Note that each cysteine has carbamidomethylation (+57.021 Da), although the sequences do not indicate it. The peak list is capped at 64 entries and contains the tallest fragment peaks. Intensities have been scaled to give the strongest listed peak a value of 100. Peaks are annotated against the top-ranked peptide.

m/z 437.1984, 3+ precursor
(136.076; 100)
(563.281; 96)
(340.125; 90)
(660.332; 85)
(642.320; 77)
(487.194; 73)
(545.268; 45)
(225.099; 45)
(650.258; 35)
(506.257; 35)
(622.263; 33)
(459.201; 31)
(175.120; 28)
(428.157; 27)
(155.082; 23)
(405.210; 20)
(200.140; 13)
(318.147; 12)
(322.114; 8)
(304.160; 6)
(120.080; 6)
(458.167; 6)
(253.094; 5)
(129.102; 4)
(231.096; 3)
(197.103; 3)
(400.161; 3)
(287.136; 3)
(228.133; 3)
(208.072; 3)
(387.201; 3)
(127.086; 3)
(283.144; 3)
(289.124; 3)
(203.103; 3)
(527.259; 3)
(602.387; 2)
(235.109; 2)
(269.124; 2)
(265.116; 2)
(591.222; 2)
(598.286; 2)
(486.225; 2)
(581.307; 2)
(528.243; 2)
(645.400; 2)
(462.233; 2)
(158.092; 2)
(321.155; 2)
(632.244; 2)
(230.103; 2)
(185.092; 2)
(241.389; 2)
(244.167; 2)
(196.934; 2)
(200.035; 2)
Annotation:
175.120 y1
304.160 y2
405.210 y3
506.257 y4
563.281 y5
660.332 y6
225.099 b2
340.125 b3
487.194 b4
650.258 b5
158.092 y1-17
287.136 y2-17
387.201 y3-18
545.268 y5-18
642.320 y6-18
322.114 b3-18
632.244 b5-18
197.103 a2
459.201 a4
622.263 a5
127.086 internal-PG-28
155.082 internal-PG
185.092 internal-TT-18
203.103 internal-TT
231.096 internal-TE
253.094 internal-HD
318.147 internal-YPG
400.161 internal-HDF
120.080 Imm-F
136.076 Imm-Y
Peptide call: SHDFYPGTTER [99%]
Modifications: none
Monoisotopic mass: 1308.5735 Da
Mass error: -0.1 ppm
Bonds covered: 9 of 10
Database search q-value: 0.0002
Measured neutral mass: 1308.573 Da
Order not shown by the fragments: S1-H2

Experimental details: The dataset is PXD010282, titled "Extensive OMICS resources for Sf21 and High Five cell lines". Species in the dataset: Spodoptera frugiperda and Trichoplusia ni. Digestion was done with trypsin. The software merged each recognised isotope cluster into one peak at charge 1.